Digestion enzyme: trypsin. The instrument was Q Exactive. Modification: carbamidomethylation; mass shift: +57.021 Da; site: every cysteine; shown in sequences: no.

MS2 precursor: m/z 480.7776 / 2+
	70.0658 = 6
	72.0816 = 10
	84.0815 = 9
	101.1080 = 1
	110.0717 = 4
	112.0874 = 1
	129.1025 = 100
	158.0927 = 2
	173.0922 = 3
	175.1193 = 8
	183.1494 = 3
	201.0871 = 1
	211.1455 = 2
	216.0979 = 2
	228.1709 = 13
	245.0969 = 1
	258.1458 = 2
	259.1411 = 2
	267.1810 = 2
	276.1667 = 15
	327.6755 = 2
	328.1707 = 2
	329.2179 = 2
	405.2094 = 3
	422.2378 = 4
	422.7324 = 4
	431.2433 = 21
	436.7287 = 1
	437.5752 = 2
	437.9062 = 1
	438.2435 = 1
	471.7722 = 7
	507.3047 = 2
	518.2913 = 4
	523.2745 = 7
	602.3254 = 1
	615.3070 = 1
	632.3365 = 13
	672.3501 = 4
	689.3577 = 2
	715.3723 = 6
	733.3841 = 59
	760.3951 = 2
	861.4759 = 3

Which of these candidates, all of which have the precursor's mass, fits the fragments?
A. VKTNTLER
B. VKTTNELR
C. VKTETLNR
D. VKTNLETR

It is D, VKTNLETR. Matched b and y fragment ions: 8 for A, 7 for B, 7 for C and 10 for D.

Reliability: secure, 99%
Peak annotations:
Imm-V: 72.08
Imm-K-NH3: 84.08
Imm-K: 101.11
Imm-R-NH3: 112.09
y1-NH3: 158.09
y1: 175.12
b2-NH3: 211.15
TN internal: 216.10
b2: 228.17
y2-NH3: 259.14
y2: 276.17
b3: 329.22
y3: 405.21
y7-H2O++: 422.24
y7-NH3++: 422.73
y7++: 431.24
p-H2O++: 471.77
y4: 518.29
y5-NH3: 615.31
y5: 632.34
y6-H2O: 715.37
y6: 733.38
y7: 861.48